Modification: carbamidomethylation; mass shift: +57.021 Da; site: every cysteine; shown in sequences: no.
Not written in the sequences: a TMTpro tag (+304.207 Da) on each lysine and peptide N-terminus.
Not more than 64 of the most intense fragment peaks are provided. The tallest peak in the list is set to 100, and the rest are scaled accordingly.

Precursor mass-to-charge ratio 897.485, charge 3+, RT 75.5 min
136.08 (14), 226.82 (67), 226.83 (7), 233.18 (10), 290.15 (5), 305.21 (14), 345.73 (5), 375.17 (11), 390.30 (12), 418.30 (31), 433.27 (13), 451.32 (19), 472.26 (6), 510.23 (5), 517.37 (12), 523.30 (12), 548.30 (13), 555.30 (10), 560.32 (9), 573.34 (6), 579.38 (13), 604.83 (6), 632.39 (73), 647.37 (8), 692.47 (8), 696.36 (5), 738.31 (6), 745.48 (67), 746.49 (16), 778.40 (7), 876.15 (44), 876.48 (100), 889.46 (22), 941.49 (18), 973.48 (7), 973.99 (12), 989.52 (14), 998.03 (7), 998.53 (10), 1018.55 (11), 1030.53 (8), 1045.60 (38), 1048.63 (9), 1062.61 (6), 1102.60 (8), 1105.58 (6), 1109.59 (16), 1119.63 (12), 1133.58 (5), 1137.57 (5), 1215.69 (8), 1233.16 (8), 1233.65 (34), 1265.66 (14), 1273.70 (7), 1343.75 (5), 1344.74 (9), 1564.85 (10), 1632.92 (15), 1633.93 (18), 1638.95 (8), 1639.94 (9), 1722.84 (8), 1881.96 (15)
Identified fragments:
1109.59  y6
555.30  y6 2+
604.83  y7 2+
973.48  y14 2+
418.30  b1
517.37  b2
632.39  b3
745.48  b4
1062.61  b7
1119.63  b8
1045.60  y6-CH4SO
523.30  y6-CH4SO 2+
1273.70  y8-CH4SO
1344.74  y9-CH4SO
696.36  y9-NH3 2+
1881.96  y14-CH4SO
941.49  y14-CH4SO 2+
390.30  a1
876.15  parent-CH4SO 3+
375.17  PGYG internal
136.08  imm. Y
305.21  whole tag
876.48  parent-CH4SO 3+ M+1
973.99  y14 2+ M+1
Plausible peptides:
- LVDLPGYGYAEVPEEM[Oxidation]KR (probable, 90%)
Theoretical neutral mass: 2689.4282 Da; Matched intensity: 54%; Cleavages seen: 8 of 17; Residues whose order the peaks leave open: P5-Y7, Y9-E11, P13-R18
Looks chimeric with: QDVVQDLIQK, 2+, precursor 897.53. Ions: y1 451.32, b2 548.30, y2 579.38, b3 647.37, y3 692.47, b6 989.52, y6 1048.63, b7 1102.60, b8 1215.69, b9 1343.75

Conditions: The sample was digested using trypsin. Run on Orbitrap Fusion Lumos.